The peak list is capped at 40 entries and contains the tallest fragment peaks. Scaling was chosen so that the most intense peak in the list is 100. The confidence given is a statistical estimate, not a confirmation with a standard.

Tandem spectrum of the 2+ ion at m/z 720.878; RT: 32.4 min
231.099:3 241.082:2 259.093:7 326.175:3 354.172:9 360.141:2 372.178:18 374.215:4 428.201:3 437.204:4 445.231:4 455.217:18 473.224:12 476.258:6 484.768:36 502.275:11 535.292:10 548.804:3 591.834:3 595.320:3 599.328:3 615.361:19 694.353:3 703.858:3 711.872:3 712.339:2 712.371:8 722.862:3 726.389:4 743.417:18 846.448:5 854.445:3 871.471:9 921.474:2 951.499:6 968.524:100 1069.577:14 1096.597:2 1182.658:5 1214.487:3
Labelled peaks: y3 (374.215) | y4 (502.275) | y5 (615.361) | y6 (743.417) | y7 (871.471) | y8 (968.524) | y8++ (484.768) | y9 (1069.577) | y9++ (535.292) | y10 (1182.658) | y10++ (591.834) | b2 (259.093) | b3 (372.178) | b4 (473.224) | y6-NH3 (726.389) | y7-NH3 (854.445) | y8-NH3 (951.499) | y8-NH3++ (476.258) | b2-H2O (241.082) | b4-H2O (455.217) | b8-H2O (921.474) | a2 (231.099) | a4 (445.231) | precursor-H2O++ (711.872) | precursor-NH3++ (712.371) | internal-PQQIQ (595.320)
Putative peptide: EELTPQQIQQAR
P(correct): 99%
PTMs: none
Calculated mass: 1439.7369 Da
Explained intensity: 87%
Residues whose order the peaks leave open: Q10-R12

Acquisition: Biological source: Adineta vaga. The sample: material: whole animal soluble protein extract. Digestion of the proteins employed trypsin. Acquisition instrument: timsTOF Pro.